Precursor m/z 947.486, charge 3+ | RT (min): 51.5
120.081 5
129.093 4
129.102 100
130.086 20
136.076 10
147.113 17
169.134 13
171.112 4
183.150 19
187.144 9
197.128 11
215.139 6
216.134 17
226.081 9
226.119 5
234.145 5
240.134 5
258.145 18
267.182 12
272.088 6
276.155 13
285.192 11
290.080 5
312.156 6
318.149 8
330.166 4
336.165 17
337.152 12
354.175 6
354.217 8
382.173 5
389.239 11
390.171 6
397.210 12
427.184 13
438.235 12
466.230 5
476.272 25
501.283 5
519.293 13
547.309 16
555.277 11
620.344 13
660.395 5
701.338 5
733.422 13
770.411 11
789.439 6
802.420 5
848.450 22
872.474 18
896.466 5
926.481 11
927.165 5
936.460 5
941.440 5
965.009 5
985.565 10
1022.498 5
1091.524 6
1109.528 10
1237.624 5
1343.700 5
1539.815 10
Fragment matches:
147.113: y1
276.155: y2
389.239: y3
476.272: y4
547.309: y5
660.395: y6
789.439: y7
936.460: y8
802.420: y14++
285.192: b3
519.293: b5
620.344: b6
733.422: b7
848.450: b8
1022.498: b9
1109.528: b10
555.277: b10++
1237.624: b11
896.466: b16++
129.102: y1-H2O
130.086: y1-NH3
258.145: y2-H2O
872.474: y8-CH4SO
1343.700: y12-CH4SO
267.182: b3-H2O
354.217: b4-H2O
501.283: b5-H2O
1091.524: b10-H2O
169.134: internal PV-CO
187.144: internal TI-CO
197.128: internal PV
215.139: internal TI
216.134: internal SK
290.080: internal DC[Propionamide]
312.156: internal PVD
330.166: internal TID
390.171: internal IM[Oxidation]E
427.184: internal PVDD
120.081: imm F
Candidate peptides:
  KGVSFTIDC[Propionamide]SKPVDDKIM[Oxidation]EIASLEK (prob. 90%)
Modified residues: propionamide on C9 and oxidation on M18
Chemical formula: C123H206N30O42S2
Calculated mass: 2839.4347 Da
Matched intensity: 71%
Bond coverage: 17 of 24
Neutral mass: 2839.436 Da
Order not fixed by the main ion series: K1-V3, S4-F5, P12-K16

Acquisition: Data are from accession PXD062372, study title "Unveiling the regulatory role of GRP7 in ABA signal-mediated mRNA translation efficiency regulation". Material from Arabidopsis thaliana was analysed. Sample conditions: material: seedlings, 3 days old; strain: Col-0; genotype: pACTIN2::FLAG-eL18y transgenic; extract: anti-FLAG immunoprecipitate; method: in-gel digest, nanoLC-MS/MS Q Exactive. The digest was prepared with trypsin. Fragmentation was done with HCD.